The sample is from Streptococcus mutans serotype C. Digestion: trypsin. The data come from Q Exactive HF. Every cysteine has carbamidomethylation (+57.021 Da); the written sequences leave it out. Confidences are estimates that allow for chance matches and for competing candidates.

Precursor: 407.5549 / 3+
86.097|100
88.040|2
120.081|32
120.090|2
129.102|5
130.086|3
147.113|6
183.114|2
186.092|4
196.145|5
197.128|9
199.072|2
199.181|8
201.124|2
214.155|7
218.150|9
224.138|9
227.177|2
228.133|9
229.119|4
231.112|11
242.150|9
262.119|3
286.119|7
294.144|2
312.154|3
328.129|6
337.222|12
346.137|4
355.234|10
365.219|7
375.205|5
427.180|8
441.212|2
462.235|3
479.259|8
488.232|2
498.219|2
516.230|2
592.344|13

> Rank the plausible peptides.
ESLDAILNFAK
Est. probability: 99%

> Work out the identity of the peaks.
immonium L/I 86.097; immonium D 88.040; immonium F 120.081; y1-H2O 129.102; y1-NH3 130.086; y1 147.113; y3 2+ 183.114; b2-H2O 199.072; internal IL-CO 199.181; y2-NH3 201.124; y2 218.150; internal IL 227.177; internal LN 228.133; internal LD 229.119; internal NF 262.119; b3-H2O 312.154; y3 365.219; internal LNF 375.205; b4-H2O 427.180; y4-NH3 462.235; y4 479.259; a5 488.232; b5-H2O 498.219; b5 516.230; y5 592.344

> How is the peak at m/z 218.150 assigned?
The peak at m/z 218.150 belongs to y2, i.e. the last 2 residues (AK), charge 1+.

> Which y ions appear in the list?
y1, y2, y3, y4 and y5.

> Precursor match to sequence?
Compared with the calculated m/z (407.5556), the error amounts to -1.6 ppm.